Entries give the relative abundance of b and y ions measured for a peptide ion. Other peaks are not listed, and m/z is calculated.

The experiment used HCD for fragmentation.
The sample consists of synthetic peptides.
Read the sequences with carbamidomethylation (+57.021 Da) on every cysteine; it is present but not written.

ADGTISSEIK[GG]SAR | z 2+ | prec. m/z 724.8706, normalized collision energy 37
175.119; 14 = y1 / 187.071; 12 = b2 / 244.093; 8 = b3 / 246.156; 2 = y2 / 333.188; 12 = y3
345.140; 12 = b4 / 575.326; 12 = y4 / 688.410; 15 = y5 / 817.453; 11 = y6 / 904.485; 39 = y7
991.517; 100 = y8 / 1104.601; 26 = y9 / 1262.670; 3 = y11

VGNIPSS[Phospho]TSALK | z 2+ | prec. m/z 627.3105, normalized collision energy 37
147.113; 15 = y1 / 157.097; 19 = b2 / 260.197; 6 = y2 / 271.140; 100 = b3 / 331.234; 5 = y3
384.224; 4 = b4 / 418.266; 6 = y4 / 435.702; 11 = y8^2 / 519.314; 8 = y5 / 870.397; 22 = y8

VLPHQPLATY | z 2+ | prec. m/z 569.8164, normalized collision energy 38
182.081; 100 = y1 / 213.160; 21 = b2 / 283.129; 67 = y2 / 310.213; 1 = b3 / 336.695; 3 = b6^2
447.271; 13 = b4 / 564.303; 11 = y5 / 575.330; 37 = b5 / 672.383; 5 = b6 / 785.467; 11 = b7
856.504; 12 = b8 / 926.473; 5 = y8

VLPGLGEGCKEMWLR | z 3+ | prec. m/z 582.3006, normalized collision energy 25
213.160; 13 = b2 / 540.260; 3 = y8^2 / 605.323; 1 = y4 / 633.292; 6 = y10^2 / 689.834; 4 = y11^2
718.345; 12 = y12^2 / 734.365; 1 = y5 / 766.871; 100 = y13^2

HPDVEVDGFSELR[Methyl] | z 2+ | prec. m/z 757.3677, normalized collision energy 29
189.135; 16 = y1 / 235.119; 100 = b2 / 302.219; 27 = y2 / 350.146; 5 = b3 / 449.214; 4 = b4
518.293; 4 = y4 / 578.257; 5 = b5 / 688.838; 90 = y12^2 / 722.383; 47 = y6 / 792.352; 9 = b7
837.410; 35 = y7 / 936.479; 31 = y8 / 1065.521; 34 = y9 / 1164.589; 41 = y10 / 1279.616; 81 = y11
1376.669; 43 = y12

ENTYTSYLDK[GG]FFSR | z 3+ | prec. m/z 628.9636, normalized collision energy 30
175.119; 27 = y1 / 244.093; 49 = b2 / 262.151; 24 = y2 / 345.140; 9 = b3 / 399.716; 15 = y5^2
409.219; 64 = y3 / 457.230; 23 = y6^2 / 513.772; 32 = y7^2 / 556.288; 100 = y4 / 595.304; 31 = y8^2
638.820; 20 = y9^2 / 689.344; 39 = y10^2 / 770.875; 18 = y11^2 / 798.426; 34 = y5 / 913.453; 85 = y6
1026.537; 50 = y7 / 1189.600; 16 = y8

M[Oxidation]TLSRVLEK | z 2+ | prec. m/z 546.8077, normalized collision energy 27
147.113; 100 = y1 / 249.090; 48 = b2 / 276.155; 58 = y2 / 303.157; 1 = b5^2 / 352.692; 11 = b6^2
362.174; 16 = b3 / 389.239; 18 = y3 / 409.234; 11 = b7^2 / 422.766; 9 = y7^2 / 449.206; 2 = b4
473.290; 5 = y8^2 / 473.755; 23 = b8^2 / 488.308; 8 = y4 / 605.308; 10 = b5 / 644.409; 8 = y5
704.376; 21 = b6 / 731.441; 45 = y6 / 817.460; 61 = b7 / 844.525; 45 = y7 / 945.573; 13 = y8
946.503; 86 = b8

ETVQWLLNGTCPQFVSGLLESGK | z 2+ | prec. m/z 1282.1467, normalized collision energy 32
147.113; 5 = y1 / 204.134; 15 = y2 / 231.098; 10 = b2 / 291.166; 49 = y3 / 330.166; 6 = b3
420.209; 36 = y4 / 458.225; 26 = b4 / 533.293; 42 = y5 / 644.304; 35 = b5 / 646.377; 12 = y6
703.398; 37 = y7 / 757.388; 30 = b6 / 790.430; 100 = y8 / 870.472; 15 = b7 / 889.499; 38 = y9
984.515; 6 = b8 / 1036.567; 29 = y10 / 1041.536; 5 = b9 / 1053.538; 2 = y19^2 / 1142.584; 5 = b10
1164.626; 4 = y11 / 1261.679; 93 = y12 / 1302.615; 2 = b11 / 1421.709; 31 = y13 / 1522.757; 15 = y14
1579.778; 41 = y15 / 1693.821; 36 = y16 / 1806.906; 25 = y17 / 1919.990; 9 = y18